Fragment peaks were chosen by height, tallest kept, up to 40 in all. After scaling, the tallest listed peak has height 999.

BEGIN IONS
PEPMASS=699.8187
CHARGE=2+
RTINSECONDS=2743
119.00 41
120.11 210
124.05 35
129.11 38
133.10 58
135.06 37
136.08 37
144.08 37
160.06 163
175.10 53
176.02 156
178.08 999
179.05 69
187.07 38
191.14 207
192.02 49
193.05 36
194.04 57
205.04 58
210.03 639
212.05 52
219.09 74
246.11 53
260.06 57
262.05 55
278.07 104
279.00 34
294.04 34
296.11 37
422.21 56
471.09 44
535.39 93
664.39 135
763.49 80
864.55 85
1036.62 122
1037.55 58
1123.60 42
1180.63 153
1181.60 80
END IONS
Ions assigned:
175.10: y1
422.21: y3
535.39: y4
664.39: y5
763.49: y6
864.55: y7
1036.62: y9
1123.60: y10
1180.63: y11
219.09: b2
191.14: a2
120.11: immonium F
1037.55: y9 iso1
1181.60: y11 iso1
Best candidate: AFGSGDTVELSC[+57.0215]R
Reliability: firm, 99%
Theoretical neutral mass: 1397.6245 Da; Mass error: -1.2 ppm; Matched intensity: 32%; Backbone bonds with an ion: 9 of 12; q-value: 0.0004; Order not fixed by the main ion series: A1-F2, G5-D6, S11-C12

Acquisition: Proteolytic enzyme: trypsin. Frag. method: HCD. Fragment tolerance: 0.5 m/z.